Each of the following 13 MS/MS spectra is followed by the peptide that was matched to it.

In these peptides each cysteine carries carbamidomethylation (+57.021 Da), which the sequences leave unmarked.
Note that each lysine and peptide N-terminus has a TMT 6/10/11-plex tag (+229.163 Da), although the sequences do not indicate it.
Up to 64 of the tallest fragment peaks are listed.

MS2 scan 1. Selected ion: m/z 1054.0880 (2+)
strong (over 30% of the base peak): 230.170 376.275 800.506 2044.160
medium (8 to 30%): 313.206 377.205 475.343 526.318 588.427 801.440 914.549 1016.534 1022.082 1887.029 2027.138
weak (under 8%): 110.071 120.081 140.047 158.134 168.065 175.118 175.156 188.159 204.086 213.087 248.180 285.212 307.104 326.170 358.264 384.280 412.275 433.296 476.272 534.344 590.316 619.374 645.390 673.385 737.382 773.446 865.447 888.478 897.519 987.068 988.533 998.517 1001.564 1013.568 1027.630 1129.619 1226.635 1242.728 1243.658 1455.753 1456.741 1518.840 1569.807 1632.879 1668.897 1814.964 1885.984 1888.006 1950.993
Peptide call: M(ox)VNFQSQLNPDLVK
Est. probability: 0.99
Precursor error: +3.1 ppm
Explained intensity: 53%
Taxon: Nematostella vectensis
Stretches of unproven order: S6-Q7, P10-D11
Marked peaks: y1 at 376.275 | y2 at 475.343 | y3 at 588.427 | y5 at 800.506 | y6 at 914.549 | y7 at 1027.630 | y9 at 1242.728 | b1 at 377.205 | b2 at 476.272 | b3 at 590.316 | b4 at 737.382 | b5 at 865.447 | y1-H2O at 358.264 | y6-NH3 at 897.519 | b2-CH4SO at 412.275 | b3-CH4SO at 526.318 | b4-CH4SO at 673.385 | b5-CH4SO at 801.440 | b6-CH4SO at 888.478 | b7-CH4SO at 1016.534 | b8-CH4SO at 1129.619 | b9-CH4SO at 1243.658 | precursor-CH4SO²⁺ at 1022.082 | int. PDL at 326.170 | immonium F at 120.081 | tag ion at 230.170

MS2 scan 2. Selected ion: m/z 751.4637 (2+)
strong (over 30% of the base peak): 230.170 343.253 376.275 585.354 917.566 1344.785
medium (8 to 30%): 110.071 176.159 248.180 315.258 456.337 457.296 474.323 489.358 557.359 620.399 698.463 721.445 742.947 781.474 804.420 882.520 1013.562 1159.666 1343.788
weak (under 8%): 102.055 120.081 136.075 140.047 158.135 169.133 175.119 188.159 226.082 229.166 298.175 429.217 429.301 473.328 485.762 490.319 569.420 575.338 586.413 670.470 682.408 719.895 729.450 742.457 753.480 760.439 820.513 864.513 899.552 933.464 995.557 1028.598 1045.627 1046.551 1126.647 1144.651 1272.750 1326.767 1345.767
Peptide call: LNQPVTMIK
Est. probability: 0.99
Precursor error: +1.7 ppm
Explained intensity: 67%
Taxon: Nematostella vectensis
Stretches of unproven order: none
Marked peaks: y1 at 376.275 | y2 at 489.358 | y3 at 620.399 | y4 at 721.445 | y5 at 820.513 | y6 at 917.566 | y7 at 1045.627 | y8 at 1159.666 | b1 at 343.253 | b2 at 457.296 | b3 at 585.354 | b4 at 682.408 | b5 at 781.474 | b6 at 882.520 | b7 at 1013.562 | b8 at 1126.647 | y6-H2O at 899.552 | y7-NH3 at 1028.598 | b6-H2O at 864.513 | b7-H2O at 995.557 | a1 at 315.258 | a2 at 429.301 | a3 at 557.359 | a5 at 753.480 | precursor-H2O²⁺ at 742.457 | precursor-NH3²⁺ at 742.947 | int. PVT at 298.175 | int. PVTM at 429.217 | tag ion at 230.170

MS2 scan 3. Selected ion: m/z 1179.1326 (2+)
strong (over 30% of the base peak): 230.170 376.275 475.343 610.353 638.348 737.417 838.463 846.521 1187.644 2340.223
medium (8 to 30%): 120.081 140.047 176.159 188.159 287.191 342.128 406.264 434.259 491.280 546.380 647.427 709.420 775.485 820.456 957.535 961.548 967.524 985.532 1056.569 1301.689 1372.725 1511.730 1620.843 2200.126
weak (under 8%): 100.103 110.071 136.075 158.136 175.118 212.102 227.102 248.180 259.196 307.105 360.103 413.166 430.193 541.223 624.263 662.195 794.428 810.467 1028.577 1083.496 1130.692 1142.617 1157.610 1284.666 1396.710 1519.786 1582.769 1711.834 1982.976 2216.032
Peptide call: GFGFVTFANPEDAQTAVK
Est. probability: 0.99
Precursor error: +1.6 ppm
Explained intensity: 81%
Taxon: Nematostella vectensis
Stretches of unproven order: P10-E11
Marked peaks: y1 at 376.275 | y2 at 475.343 | y3 at 546.380 | y4 at 647.427 | y5 at 775.485 | y6 at 846.521 | y7 at 961.548 | y9 at 1187.644 | y10 at 1301.689 | y11 at 1372.725 | y12 at 1519.786 | y13 at 1620.843 | b1 at 287.191 | b2 at 434.259 | b3 at 491.280 | b4 at 638.348 | b5 at 737.417 | b6 at 838.463 | b7 at 985.532 | b8 at 1056.569 | b11 at 1396.710 | b12 at 1511.730 | b13 at 1582.769 | y10-NH3 at 1284.666 | b6-H2O at 820.456 | b7-H2O at 967.524 | a1 at 259.196 | a2 at 406.264 | a4 at 610.353 | a5 at 709.420 | a6 at 810.467 | a7 at 957.535 | a8 at 1028.577 | int. NP at 212.102 | int. PE at 227.102 | int. PED at 342.128 | int. PEDA at 413.166 | int. PEDAQ at 541.223 | immonium F at 120.081 | tag ion at 230.170

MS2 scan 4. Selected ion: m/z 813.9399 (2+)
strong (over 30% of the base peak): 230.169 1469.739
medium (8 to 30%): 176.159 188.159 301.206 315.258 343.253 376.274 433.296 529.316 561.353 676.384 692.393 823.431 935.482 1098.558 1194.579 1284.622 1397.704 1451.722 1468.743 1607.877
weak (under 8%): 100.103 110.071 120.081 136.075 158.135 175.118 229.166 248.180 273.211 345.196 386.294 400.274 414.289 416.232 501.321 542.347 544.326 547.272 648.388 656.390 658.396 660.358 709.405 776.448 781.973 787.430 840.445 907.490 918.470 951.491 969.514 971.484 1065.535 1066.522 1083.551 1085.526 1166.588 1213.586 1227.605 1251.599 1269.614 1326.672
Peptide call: IGEFQMMQGK
Est. probability: 0.99
Precursor error: -1.4 ppm
Explained intensity: 55%
Taxon: Nematostella vectensis
Stretches of unproven order: none
Marked peaks: y1 at 376.274 | y2 at 433.296 | y3 at 561.353 | y4 at 692.393 | y5 at 823.431 | y6 at 951.491 | y7 at 1098.558 | y8 at 1227.605 | y9 at 1284.622 | b1 at 343.253 | b2 at 400.274 | b3 at 529.316 | b4 at 676.384 | b6 at 935.482 | b7 at 1066.522 | b8 at 1194.579 | b9 at 1251.599 | y3-NH3 at 544.326 | a1 at 315.258 | a3 at 501.321 | a4 at 648.388 | a6 at 907.490 | a8 at 1166.588 | immonium F at 120.081 | tag ion at 230.169

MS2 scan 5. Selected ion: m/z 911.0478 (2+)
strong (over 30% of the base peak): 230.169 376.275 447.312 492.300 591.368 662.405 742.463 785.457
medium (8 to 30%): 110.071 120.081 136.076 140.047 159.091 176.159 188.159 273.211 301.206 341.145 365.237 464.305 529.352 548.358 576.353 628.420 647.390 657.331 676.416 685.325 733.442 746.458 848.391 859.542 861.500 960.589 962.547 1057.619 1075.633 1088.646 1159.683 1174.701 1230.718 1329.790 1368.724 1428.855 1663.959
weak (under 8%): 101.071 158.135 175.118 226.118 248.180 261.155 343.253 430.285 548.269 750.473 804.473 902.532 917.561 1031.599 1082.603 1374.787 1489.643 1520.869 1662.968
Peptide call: YVVAAQTLVAEAK
Est. probability: 0.99
Precursor error: -0.2 ppm
Explained intensity: 61%
Taxon: Nematostella vectensis
Stretches of unproven order: none
Marked peaks: y1 at 376.275 | y2 at 447.312 | y3 at 576.353 | y4 at 647.390 | y5 at 746.458 | y6 at 859.542 | y7 at 960.589 | y8 at 1088.646 | y9 at 1159.683 | y10 at 1230.718 | y11 at 1329.790 | y12 at 1428.855 | b2 at 492.300 | b3 at 591.368 | b4 at 662.405 | b5 at 733.442 | b6 at 861.500 | b7 at 962.547 | b8 at 1075.633 | b9 at 1174.701 | b11 at 1374.787 | b8-H2O at 1057.619 | a1 at 365.237 | a2 at 464.305 | precursor-NH3²⁺ at 902.532 | immonium Q at 101.071 | immonium Y at 136.076 | tag ion at 230.169

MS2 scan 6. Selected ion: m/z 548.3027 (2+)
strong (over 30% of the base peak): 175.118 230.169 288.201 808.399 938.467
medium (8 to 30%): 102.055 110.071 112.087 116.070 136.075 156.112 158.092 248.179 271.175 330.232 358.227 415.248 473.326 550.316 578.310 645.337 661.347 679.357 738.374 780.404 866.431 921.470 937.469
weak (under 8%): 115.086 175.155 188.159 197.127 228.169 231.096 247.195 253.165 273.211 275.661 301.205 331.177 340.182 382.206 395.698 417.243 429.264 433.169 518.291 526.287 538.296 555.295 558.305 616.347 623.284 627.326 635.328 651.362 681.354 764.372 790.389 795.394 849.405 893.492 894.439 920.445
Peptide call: QGYTELR
Est. probability: 0.99
Precursor error: -1.3 ppm
Explained intensity: 66%
Taxon: Nematostella vectensis
Stretches of unproven order: none
Marked peaks: y1 at 175.118 | y2 at 288.201 | y3 at 417.243 | y4 at 518.291 | y5 at 681.354 | y6 at 738.374 | b1 at 358.227 | b2 at 415.248 | b3 at 578.310 | b4 at 679.357 | b5 at 808.399 | y1-NH3 at 158.092 | y2-NH3 at 271.175 | b4-H2O at 661.347 | b5-H2O at 790.389 | a1 at 330.232 | a3 at 550.316 | a4 at 651.362 | a5 at 780.404 | int. TE at 231.096 | immonium E at 102.055 | immonium R-NH3 at 112.087 | immonium Y at 136.075 | tag ion at 230.169

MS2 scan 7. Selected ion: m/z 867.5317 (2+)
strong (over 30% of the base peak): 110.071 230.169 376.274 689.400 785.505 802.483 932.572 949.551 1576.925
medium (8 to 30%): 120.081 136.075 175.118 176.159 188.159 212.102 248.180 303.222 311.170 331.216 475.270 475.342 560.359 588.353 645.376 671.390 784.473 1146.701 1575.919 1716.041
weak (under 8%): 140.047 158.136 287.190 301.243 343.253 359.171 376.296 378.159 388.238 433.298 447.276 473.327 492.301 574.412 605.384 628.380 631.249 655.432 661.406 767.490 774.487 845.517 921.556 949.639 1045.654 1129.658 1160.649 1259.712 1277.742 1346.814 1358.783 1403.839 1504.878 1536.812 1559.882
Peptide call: TGSLTIFPNVVK
Est. probability: 0.99
Precursor error: -0.3 ppm
Explained intensity: 70%
Taxon: Nematostella vectensis
Stretches of unproven order: P8-N9
Marked peaks: y1 at 376.274 | y2 at 475.342 | y3 at 574.412 | y5 at 785.505 | y6 at 932.572 | y7 at 1045.654 | y8 at 1146.701 | y10 at 1346.814 | y11 at 1403.839 | b1 at 331.216 | b2 at 388.238 | b3 at 475.270 | b4 at 588.353 | b5 at 689.400 | b6 at 802.483 | b7 at 949.551 | b9 at 1160.649 | b10 at 1259.712 | b11 at 1358.783 | b5-H2O at 671.390 | b6-H2O at 784.473 | a1 at 303.222 | a3 at 447.276 | a4 at 560.359 | a5 at 661.406 | a6 at 774.487 | a7 at 921.556 | int. PN at 212.102 | int. PNV at 311.170 | int. FPN at 359.171 | immonium F at 120.081 | tag ion at 230.169

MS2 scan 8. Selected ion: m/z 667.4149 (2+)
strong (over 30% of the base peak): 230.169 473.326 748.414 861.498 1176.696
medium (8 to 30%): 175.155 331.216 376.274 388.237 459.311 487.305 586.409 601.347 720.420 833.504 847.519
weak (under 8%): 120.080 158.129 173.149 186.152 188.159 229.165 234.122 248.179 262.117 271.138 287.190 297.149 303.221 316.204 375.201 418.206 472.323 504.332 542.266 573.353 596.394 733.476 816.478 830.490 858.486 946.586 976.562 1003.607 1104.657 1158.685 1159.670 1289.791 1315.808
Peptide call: TGVNFLPK
Est. probability: 0.99
Precursor error: -1.4 ppm
Explained intensity: 80%
Taxon: Nematostella vectensis
Stretches of unproven order: none
Marked peaks: y1 at 376.274 | y2 at 473.326 | y3 at 586.409 | y4 at 733.476 | y5 at 847.519 | y6 at 946.586 | y7 at 1003.607 | b1 at 331.216 | b2 at 388.237 | b3 at 487.305 | b4 at 601.347 | b5 at 748.414 | b6 at 861.498 | y5-NH3 at 830.490 | a1 at 303.221 | a3 at 459.311 | a4 at 573.353 | a5 at 720.420 | a6 at 833.504 | int. NF-CO at 234.122 | int. NF at 262.117 | int. GVN at 271.138 | int. NFL at 375.201 | int. GVNF at 418.206 | immonium F at 120.080 | tag ion at 230.169

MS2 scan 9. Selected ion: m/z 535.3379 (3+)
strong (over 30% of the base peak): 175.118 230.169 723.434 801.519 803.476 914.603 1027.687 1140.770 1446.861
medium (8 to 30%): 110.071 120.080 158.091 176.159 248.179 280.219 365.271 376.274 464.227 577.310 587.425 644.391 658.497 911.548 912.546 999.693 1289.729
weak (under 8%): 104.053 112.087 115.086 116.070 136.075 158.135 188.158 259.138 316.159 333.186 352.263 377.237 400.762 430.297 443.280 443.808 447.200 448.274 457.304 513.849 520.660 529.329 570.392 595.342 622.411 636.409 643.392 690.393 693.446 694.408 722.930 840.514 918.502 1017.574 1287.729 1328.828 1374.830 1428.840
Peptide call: KVDLIIMGTR
Est. probability: 0.99
Precursor error: +1.4 ppm
Explained intensity: 55%
Taxon: Nematostella vectensis
Stretches of unproven order: none
Marked peaks: y1 at 175.118 | y3 at 333.186 | y4 at 464.227 | y5 at 577.310 | y6 at 690.393 | y7 at 803.476 | y8 at 918.502 | y9 at 1017.574 | b1 at 587.425 | b3 at 801.519 | b4 at 914.603 | b5 at 1027.687 | b6 at 1140.770 | b7²⁺ at 636.409 | b8 at 1328.828 | y1-NH3 at 158.091 | y2-NH3 at 259.138 | y3-NH3 at 316.159 | y4-NH3 at 447.200 | a2 at 658.497 | a5 at 999.693 | precursor-H2O³⁺ at 529.329 | immonium M at 104.053 | immonium R-NH3 at 112.087 | tag ion at 230.169

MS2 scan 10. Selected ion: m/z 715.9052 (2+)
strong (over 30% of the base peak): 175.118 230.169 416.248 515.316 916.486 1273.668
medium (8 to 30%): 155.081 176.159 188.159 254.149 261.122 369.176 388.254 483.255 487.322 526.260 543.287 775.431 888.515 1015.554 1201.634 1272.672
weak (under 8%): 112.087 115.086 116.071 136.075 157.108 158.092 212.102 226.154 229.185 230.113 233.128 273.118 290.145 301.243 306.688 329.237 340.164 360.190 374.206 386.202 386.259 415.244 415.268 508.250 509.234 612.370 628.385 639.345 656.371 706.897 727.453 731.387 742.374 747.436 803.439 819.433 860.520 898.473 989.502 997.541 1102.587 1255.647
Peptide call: WVPYIPGVDR
Est. probability: 0.99
Precursor error: +2.6 ppm
Explained intensity: 77%
Taxon: Nematostella vectensis
Stretches of unproven order: P6-V8
Marked peaks: y1 at 175.118 | y2 at 290.145 | y5 at 543.287 | y6 at 656.371 | y7 at 819.433 | y8 at 916.486 | y9 at 1015.554 | b1 at 416.248 | b2 at 515.316 | b3 at 612.370 | b4 at 775.431 | b5 at 888.515 | y1-H2O at 157.108 | y1-NH3 at 158.092 | y2-NH3 at 273.118 | y5-NH3 at 526.260 | y6-NH3 at 639.345 | y8-H2O at 898.473 | y9-H2O at 997.541 | a1 at 388.254 | a2 at 487.322 | a4 at 747.436 | a5 at 860.520 | precursor-H2O²⁺ at 706.897 | int. PG at 155.081 | int. PY-CO at 233.128 | int. PGV at 254.149 | int. PY at 261.122 | int. VPY at 360.190 | int. PGVD at 369.176 | int. PYI at 374.206 | immonium R-NH3 at 112.087 | immonium Y at 136.075 | tag ion at 230.169

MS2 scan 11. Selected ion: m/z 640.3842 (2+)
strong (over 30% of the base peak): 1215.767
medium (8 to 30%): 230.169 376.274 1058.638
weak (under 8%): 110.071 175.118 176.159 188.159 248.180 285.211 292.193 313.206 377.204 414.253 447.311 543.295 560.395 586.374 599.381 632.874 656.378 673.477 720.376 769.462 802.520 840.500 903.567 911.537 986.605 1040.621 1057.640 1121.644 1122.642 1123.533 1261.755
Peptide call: M(ox)TELIAK
Est. probability: 0.90
Precursor error: -6.6 ppm
Explained intensity: 28%
Taxon: Nematostella vectensis
Stretches of unproven order: none
Marked peaks: y1 at 376.274 | y2 at 447.311 | y3 at 560.395 | y4 at 673.477 | y5 at 802.520 | y6 at 903.567 | b1 at 377.204 | b4 at 720.376 | b2-CH4SO at 414.253 | b3-CH4SO at 543.295 | b4-CH4SO at 656.378 | b5-CH4SO at 769.462 | b6-CH4SO at 840.500 | tag ion at 230.169

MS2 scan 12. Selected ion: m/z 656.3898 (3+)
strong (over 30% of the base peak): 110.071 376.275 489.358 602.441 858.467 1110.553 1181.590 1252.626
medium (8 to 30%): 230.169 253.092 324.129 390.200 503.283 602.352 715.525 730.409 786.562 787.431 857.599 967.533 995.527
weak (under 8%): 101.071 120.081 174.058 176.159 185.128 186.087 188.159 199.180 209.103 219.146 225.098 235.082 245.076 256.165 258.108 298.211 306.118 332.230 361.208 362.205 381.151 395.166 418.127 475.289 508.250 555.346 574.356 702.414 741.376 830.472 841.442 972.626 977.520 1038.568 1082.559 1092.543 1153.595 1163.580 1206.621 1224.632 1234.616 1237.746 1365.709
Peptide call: CIVQGAHDAALLIK
Est. probability: 0.99
Precursor error: +1.8 ppm
Explained intensity: 94%
Taxon: Nematostella vectensis
Stretches of unproven order: none
Marked peaks: y1 at 376.275 | y2 at 489.358 | y3 at 602.441 | y4 at 715.525 | y5 at 786.562 | y6 at 857.599 | y7 at 972.626 | y8²⁺ at 555.346 | y10 at 1237.746 | b1 at 390.200 | b2 at 503.283 | b3 at 602.352 | b4 at 730.409 | b5 at 787.431 | b6 at 858.467 | b7 at 995.527 | b8 at 1110.553 | b9 at 1181.590 | b10 at 1252.626 | b11 at 1365.709 | b6-NH3 at 841.442 | b7-H2O at 977.520 | b8-H2O at 1092.543 | b9-H2O at 1163.580 | b10-H2O at 1234.616 | a1 at 362.205 | a2 at 475.289 | a3 at 574.356 | a4 at 702.414 | a6 at 830.472 | a7 at 967.533 | a8 at 1082.559 | a9 at 1153.595 | a10 at 1224.632 | int. AL at 185.128 | int. QG at 186.087 | int. AH at 209.103 | int. HD-CO at 225.098 | int. HD at 253.092 | int. AAL at 256.165 | int. DAA at 258.108 | int. ALL at 298.211 | int. AHD at 324.129 | int. GAHD at 381.151 | int. AHDA at 395.166 | immonium Q at 101.071 | immonium H at 110.071 | tag ion at 230.169

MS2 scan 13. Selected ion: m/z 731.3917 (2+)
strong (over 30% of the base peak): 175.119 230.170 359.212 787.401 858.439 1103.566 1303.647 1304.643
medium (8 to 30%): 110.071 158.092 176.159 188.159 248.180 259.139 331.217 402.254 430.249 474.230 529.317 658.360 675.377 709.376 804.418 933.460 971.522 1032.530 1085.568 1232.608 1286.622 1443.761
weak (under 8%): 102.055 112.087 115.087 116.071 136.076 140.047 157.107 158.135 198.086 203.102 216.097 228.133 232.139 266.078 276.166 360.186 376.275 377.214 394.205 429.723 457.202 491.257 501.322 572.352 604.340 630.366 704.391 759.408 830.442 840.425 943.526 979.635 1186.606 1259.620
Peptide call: EAVEEAINTTR
Est. probability: 0.99
Precursor error: +1.0 ppm
Explained intensity: 66%
Taxon: Nematostella vectensis
Stretches of unproven order: none
Marked peaks: y1 at 175.119 | y2 at 276.166 | y3 at 377.214 | y4 at 491.257 | y5 at 604.340 | y6 at 675.377 | y7 at 804.418 | y8 at 933.460 | y9 at 1032.530 | y10 at 1103.566 | b1 at 359.212 | b2 at 430.249 | b3 at 529.317 | b4 at 658.360 | b5 at 787.401 | b6 at 858.439 | b7 at 971.522 | b8 at 1085.568 | b9 at 1186.606 | y1-H2O at 157.107 | y1-NH3 at 158.092 | y2-NH3 at 259.139 | y3-NH3 at 360.186 | y4-NH3 at 474.230 | b6-H2O at 840.425 | a1 at 331.217 | a2 at 402.254 | a3 at 501.322 | a4 at 630.366 | a5 at 759.408 | a6 at 830.442 | a7 at 943.526 | int. NT-H2O at 198.086 | int. TT at 203.102 | int. NT at 216.097 | int. IN at 228.133 | immonium E at 102.055 | immonium R-NH3 at 112.087 | tag ion at 230.170

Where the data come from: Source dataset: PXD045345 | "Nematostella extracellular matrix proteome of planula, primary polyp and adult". Species of origin: Nematostella vectensis. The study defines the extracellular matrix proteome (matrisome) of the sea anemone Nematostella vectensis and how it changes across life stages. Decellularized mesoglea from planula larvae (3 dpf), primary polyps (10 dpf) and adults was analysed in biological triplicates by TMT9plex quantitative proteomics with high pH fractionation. Cleavage enzyme: trypsin. Data acquired on Q Exactive.